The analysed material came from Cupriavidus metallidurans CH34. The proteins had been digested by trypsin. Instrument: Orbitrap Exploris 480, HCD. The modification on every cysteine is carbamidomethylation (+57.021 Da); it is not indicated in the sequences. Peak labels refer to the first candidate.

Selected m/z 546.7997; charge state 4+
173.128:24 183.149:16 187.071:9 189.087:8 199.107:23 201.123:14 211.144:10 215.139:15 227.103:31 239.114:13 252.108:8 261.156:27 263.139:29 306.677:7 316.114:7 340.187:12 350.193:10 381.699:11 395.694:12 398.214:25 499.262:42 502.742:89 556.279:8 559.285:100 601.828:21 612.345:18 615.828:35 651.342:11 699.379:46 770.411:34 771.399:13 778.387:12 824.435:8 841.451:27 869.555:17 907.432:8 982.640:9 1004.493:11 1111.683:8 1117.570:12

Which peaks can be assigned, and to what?
internal SL-28 = 173.128; a(2) = 183.149; internal PE-28 = 199.107; internal SL = 201.123; b(2) = 211.144; internal LT = 215.139; internal PE = 227.103; internal TH = 239.114; internal HN = 252.108; y(2) = 261.156; y(5)^2 = 306.677; b(3) = 340.187; y(6)^2 = 350.193; y(3) = 398.214; y(4) = 499.262; b(10)^2 = 559.285; y(5) = 612.345; b(11)^2 = 615.828; y(6) = 699.379; y(7) = 770.411; y(8) = 841.451; b(10) = 1117.570

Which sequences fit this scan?
LPELQQGHVDLLAASLTHNK 0.99

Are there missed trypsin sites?
Missed cleavages: none.

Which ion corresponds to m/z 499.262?
The ion y(4) gives the peak at m/z 499.262; it corresponds to the last 4 residues (THNK), charge 1+.